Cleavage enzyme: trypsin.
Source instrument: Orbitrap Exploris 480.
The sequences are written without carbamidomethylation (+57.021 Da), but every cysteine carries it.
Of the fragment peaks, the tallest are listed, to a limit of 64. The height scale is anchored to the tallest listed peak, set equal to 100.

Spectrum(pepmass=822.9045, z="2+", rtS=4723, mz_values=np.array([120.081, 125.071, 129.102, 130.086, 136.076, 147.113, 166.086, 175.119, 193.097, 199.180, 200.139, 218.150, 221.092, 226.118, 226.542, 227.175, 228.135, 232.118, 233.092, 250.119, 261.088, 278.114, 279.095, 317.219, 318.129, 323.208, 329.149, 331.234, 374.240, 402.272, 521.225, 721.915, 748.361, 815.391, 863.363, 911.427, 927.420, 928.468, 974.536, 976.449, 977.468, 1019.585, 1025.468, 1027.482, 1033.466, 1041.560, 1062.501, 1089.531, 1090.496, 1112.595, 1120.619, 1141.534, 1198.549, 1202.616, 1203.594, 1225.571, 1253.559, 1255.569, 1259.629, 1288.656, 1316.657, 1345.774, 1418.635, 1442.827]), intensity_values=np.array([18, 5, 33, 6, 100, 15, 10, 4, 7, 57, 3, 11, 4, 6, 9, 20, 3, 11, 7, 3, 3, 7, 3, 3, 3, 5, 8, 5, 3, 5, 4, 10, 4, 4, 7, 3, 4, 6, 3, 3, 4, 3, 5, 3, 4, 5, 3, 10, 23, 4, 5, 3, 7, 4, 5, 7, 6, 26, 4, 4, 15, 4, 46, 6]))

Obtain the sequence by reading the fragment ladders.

The precursor sits at m/z 822.9045 with charge 2+, so the neutral mass is 1643.794 Da.

With water plus a proton (19.018) as the starting point, the y ladder from the C-terminus reads:
y1 166.086: +147.068 = F
y2 329.149: +163.063 = Y
y ion 1027.482: +698.333 = an unread stretch
y ion 1141.534: +114.052 = N
y ion 1198.549: +57.015 = G
y ion 1255.569: +57.020 = G
y ion 1418.635: +163.066 = Y
Difference between MH+ and the last y ion: 226.17 = a gap consistent with L/I + L/I

Start at 1.007 (a proton) and follow the b series from the N-terminus:
b2 227.175: +226.168 = a gap consistent with L/I + L/I
b ion 1089.531: +862.356 = an unread stretch
b ion 1202.616: +113.085 = L/I
b ion 1259.629: +57.013 = G
b ion 1316.657: +57.028 = G
Remainder from the last b ion to MH+ minus water: 310.13 = a gap consistent with F + Y

The complement of y 1027.482 lies 471.20 from b 1089.531: an unread stretch

Reading, N- to C-terminus: {226.168}YGGN{471.20}LGGYF (unresolved stretches are given as masses). L stands for leucine or isoleucine, which have the same mass.

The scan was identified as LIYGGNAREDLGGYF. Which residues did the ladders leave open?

LI weighs 226.168, for the gap of 226.168.
ARED weighs 471.208, for the gap of 471.20.
The whole peptide comes to 1643.794 Da, against 1643.794 measured.

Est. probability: 0.99
Peak labels: imm. F = 120.08, imm. Y = 136.08, y1 = 166.09, int YG-CO = 193.10, a2 = 199.18, int YG = 221.09, b2 = 227.18, int LGG = 228.14, int YGG = 278.11, y2 = 329.15, y9 = 1027.48, b10 = 1089.53, y10 = 1141.53, y11 = 1198.55, b11 = 1202.62, y12 = 1255.57, b12 = 1259.63, a13 = 1288.66, b13 = 1316.66, y13 = 1418.64